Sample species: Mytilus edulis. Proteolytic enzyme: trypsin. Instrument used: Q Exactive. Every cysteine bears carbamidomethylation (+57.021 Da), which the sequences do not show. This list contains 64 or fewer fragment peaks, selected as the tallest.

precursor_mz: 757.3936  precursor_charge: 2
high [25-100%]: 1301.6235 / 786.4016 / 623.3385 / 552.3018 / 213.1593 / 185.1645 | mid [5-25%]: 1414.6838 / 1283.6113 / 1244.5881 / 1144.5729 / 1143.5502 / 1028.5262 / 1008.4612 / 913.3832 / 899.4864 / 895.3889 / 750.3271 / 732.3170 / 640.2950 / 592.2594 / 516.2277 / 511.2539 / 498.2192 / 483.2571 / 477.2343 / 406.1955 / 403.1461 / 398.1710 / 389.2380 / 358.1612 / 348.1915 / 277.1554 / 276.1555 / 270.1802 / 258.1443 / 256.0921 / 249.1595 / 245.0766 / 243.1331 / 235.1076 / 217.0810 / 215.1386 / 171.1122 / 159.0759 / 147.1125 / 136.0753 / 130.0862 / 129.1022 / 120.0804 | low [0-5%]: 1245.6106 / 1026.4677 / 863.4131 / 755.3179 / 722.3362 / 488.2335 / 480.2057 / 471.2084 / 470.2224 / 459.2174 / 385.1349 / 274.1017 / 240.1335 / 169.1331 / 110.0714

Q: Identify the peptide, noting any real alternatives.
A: VLGTDELYAYIEK (confidence 0.99)

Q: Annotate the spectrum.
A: 129.1022: y_1-H2O | 130.0862: y_1-NH3 | 136.0753: imm Y | 147.1125: y_1 | 159.0759: internal-GT | 171.1122: internal-LG | 185.1645: a_2 | 213.1593: b_2 | 215.1386: internal-EL-CO | 217.0810: internal-TD | 235.1076: internal-YA | 243.1331: internal-EL | 245.0766: internal-DE | 249.1595: internal-LY-CO | 256.0921: internal-GTD-H2O | 258.1443: y_2-H2O | 270.1802: b_3 | 274.1017: internal-GTD | 276.1555: y_2 | 277.1554: internal-LY | 348.1915: internal-LYA | 358.1612: internal-DEL | 389.2380: y_3 | 398.1710: internal-YAY | 403.1461: internal-GTDE | 406.1955: internal-ELY | 477.2343: internal-ELYA | 511.2539: internal-LYAY | 552.3018: y_4 | 623.3385: y_5 | 786.4016: y_6 | 899.4864: y_7 | 1028.5262: y_8 | 1143.5502: y_9 | 1283.6113: y_11-H2O | 1301.6235: y_11